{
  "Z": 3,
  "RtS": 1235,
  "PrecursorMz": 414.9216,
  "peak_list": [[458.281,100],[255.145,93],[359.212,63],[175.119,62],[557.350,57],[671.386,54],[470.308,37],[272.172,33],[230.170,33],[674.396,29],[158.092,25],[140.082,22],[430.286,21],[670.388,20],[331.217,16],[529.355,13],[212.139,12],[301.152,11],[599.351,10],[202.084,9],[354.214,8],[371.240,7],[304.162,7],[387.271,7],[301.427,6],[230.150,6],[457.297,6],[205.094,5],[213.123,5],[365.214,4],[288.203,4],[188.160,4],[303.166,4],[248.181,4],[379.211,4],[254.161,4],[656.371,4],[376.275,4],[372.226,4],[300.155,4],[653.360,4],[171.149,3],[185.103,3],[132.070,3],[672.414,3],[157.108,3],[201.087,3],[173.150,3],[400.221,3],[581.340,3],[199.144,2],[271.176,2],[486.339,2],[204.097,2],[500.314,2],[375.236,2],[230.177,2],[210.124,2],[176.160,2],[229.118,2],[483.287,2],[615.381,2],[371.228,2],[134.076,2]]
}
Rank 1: [+229.1629]-RNQEVVLR [90%]
Molecular formula: C50[13C]4H96N17[15N]O15
Calculated mass: 1241.7407 Da
Mass error: +1.8 ppm
What each peak is:
mz,ion
157.11,y(1)-H2O
158.09,y(1)-NH3
175.12,y(1)
230.17,cleaved tag
271.18,y(2)-NH3
288.20,y(2)
372.23,y(6)^2
379.21,b(4)^2
387.27,y(3)
483.29,b(2)-NH3
486.34,y(4)
500.31,b(2)
615.38,y(5)

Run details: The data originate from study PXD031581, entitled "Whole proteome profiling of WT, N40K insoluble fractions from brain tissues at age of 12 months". Material from Mus musculus was analysed. Sample conditions: run type: fraction series; material: hippocampus; time: 12 months of age; extract: RIPA-insoluble fraction (8 M urea, 2% SDS); tmt mix: wild type and N40K transgenic; fraction: 29. Proteolysis: trypsin. The mass spectrometer used was Q Exactive HF, with HCD as the fragmentation method.